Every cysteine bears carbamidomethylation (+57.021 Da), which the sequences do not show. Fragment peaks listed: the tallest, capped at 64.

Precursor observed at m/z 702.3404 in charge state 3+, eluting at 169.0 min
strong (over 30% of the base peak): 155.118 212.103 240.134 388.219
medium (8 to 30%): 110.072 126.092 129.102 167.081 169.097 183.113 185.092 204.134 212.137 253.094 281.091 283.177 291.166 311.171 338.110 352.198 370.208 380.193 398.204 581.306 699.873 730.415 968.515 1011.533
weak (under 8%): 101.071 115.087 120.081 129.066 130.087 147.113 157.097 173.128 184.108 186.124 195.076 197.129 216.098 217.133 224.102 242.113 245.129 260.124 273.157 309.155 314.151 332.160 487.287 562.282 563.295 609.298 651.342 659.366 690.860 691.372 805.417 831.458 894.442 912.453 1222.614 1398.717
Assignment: S[Phospho]IGASPNPFSVHTATAVPSGK (prob. 99%)
Modified residues: phosphorylation on S1; Theoretical neutral mass: 2103.9990 Da; Precursor error: +0.2 ppm; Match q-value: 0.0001; Source protein: DNA polymerase alpha catalytic subunit (POLA1, P09884); Taxon: Homo sapiens; Residues the ladder does not order: S1-I2, A4-S5, P6-N7, F9-V11, T15-A16
Ion assignments: 101.071 = int(GA-28), 110.072 = immonium H, 120.081 = immonium F, 129.066 = int(GA), 129.102 = y1-18, 130.087 = y1-17, 147.113 = y1, 157.097 = int(SP-28), 167.081 = int(SP-18), 183.113 = b2-98, 184.108 = int(PN-28), 185.092 = int(SP), 186.124 = y2-18, 197.129 = int(VP), 204.134 = y2, 212.103 = int(PN), 216.098 = int(GAS), 217.133 = int(PF-28), 224.102 = int(PSG-18), 240.134 = b3-98, 242.113 = int(PSG), 245.129 = int(PF), 253.094 = a2, 273.157 = y3-18, 281.091 = b2, 291.166 = y3, 309.155 = int(PNP), 311.171 = b4-98, 314.151 = int(PFS-18), 332.160 = int(PFS), 338.110 = b3, 370.208 = y4-18, 388.219 = y4, 398.204 = b5-98, 487.287 = y5, 609.298 = b7-98, 651.342 = y13^2+, 659.366 = y7, 690.860 = y14-18^2+, 699.873 = y14^2+, 730.415 = y8, 805.417 = y16^2+, 831.458 = y9, 968.515 = y10

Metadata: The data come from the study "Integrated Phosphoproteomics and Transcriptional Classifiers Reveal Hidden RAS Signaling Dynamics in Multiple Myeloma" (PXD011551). The sample was taken from Homo sapiens. Sample details: health: multiple myeloma; strain: MM.1S; extract: phosphopeptide enrichment (Fe3+-IMAC). The peptides come from proteins digested with trypsin. MS2 spectra: HCD, acquired on Q Exactive Plus.